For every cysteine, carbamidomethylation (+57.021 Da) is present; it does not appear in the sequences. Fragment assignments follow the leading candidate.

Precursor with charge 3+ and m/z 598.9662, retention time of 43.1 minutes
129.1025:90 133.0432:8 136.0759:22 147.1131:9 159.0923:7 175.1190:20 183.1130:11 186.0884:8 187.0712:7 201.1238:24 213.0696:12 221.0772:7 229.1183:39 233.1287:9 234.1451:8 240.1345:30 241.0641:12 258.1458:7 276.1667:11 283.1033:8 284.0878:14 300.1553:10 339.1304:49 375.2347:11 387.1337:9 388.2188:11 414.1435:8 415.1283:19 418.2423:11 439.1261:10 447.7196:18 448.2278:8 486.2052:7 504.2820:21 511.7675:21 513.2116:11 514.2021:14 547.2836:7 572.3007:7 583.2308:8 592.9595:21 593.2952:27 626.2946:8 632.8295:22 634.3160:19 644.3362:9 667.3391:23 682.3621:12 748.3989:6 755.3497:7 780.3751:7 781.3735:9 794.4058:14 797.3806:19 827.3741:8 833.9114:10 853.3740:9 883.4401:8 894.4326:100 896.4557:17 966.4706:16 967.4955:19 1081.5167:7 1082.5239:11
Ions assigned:
175.1190 y1+
418.2423 y4+
547.2836 y5+
634.3160 y6+
797.3806 y7+
894.4326 y8+
447.7196 y8++
511.7675 y9++
632.8295 y11++
682.3621 y12++
833.9114 y15++
186.0884 b2+
283.1033 b3-H2O+
284.0878 b3-NH3+
414.1435 b4-H2O+
415.1283 b4-NH3+
513.2116 b5-H2O+
514.2021 b5-NH3+
626.2946 b6-H2O+
883.4401 b8-H2O+
592.9595 precursor-H2O+++
240.1345 int(EK-H2O)
258.1458 int(EK)
136.0759 Imm-Y
593.2952 precursor-H2O+++ isotope
Assignment: QGDMVLEKPYSEATAR (99%)
Theoretical neutral mass: 1793.8618 Da
Precursor error: +8.3 ppm
Matched intensity: 45%
Taxon: Mus musculus
Neutral mass: 1793.877 Da

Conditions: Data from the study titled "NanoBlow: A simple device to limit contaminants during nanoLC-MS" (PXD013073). Sampled organism(s): Mus musculus. Recorded for this sample: material: brain tryptic digest; dose: 100 ng peptide injected. Protease for the digest: trypsin. The spectra come from Q Exactive, and fragmentation was by HCD.